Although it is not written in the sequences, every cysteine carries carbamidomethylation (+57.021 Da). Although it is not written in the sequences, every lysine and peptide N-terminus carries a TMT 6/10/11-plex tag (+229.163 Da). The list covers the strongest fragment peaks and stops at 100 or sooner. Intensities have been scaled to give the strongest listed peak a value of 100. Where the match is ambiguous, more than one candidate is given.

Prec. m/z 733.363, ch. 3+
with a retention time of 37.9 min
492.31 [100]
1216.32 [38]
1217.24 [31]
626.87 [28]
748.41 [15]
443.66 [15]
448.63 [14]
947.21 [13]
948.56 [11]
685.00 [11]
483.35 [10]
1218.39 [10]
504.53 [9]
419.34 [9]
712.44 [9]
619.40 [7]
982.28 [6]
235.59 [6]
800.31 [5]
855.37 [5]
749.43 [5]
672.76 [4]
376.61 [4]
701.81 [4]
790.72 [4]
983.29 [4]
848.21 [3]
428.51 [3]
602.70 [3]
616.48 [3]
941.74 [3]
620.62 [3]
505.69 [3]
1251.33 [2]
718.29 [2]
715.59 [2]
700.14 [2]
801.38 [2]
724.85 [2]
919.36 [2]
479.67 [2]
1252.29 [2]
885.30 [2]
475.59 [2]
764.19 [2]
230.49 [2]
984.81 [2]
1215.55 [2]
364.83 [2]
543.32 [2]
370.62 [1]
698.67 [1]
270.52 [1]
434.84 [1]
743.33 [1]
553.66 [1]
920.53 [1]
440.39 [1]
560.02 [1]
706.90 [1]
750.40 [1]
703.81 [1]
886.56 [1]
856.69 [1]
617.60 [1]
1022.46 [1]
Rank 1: SPEEAGFPGDPHEDKQ
Conf.: 99%
Modified residues: only the fixed ones
Theoretical neutral mass: 2197.0693 Da
Cleavages seen: 9 of 15
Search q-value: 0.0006
Neutral mass: 2197.067 Da
Interpreted peaks: b10+ (1216.32), b10+ isotope (1217.24), y4+ (748.41), y5++ (443.66), b7+ (947.21), b15+++ (685.00), y2+ (504.53), y3+ (619.40), b6+ (800.31), y4+ isotope (749.43), y15++ (941.74), y2+ isotope (505.69), y10++ (700.14), b6+ isotope (801.38), y5+ (885.30)

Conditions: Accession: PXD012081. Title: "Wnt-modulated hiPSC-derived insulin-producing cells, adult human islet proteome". Taxonomy: Homo sapiens. The sample: run type: fraction series; material: hiPSC-derived pancreatic endocrine cells and adult pancreatic islets (mixed in TMT pool); extract: basic pH reversed-phase peptide fraction. Enzymatic digestion was performed using trypsin. Note that the data were acquired on Orbitrap Fusion with CID fragmentation. Low-resolution MS/MS; allow 0.5 m/z on fragment masses.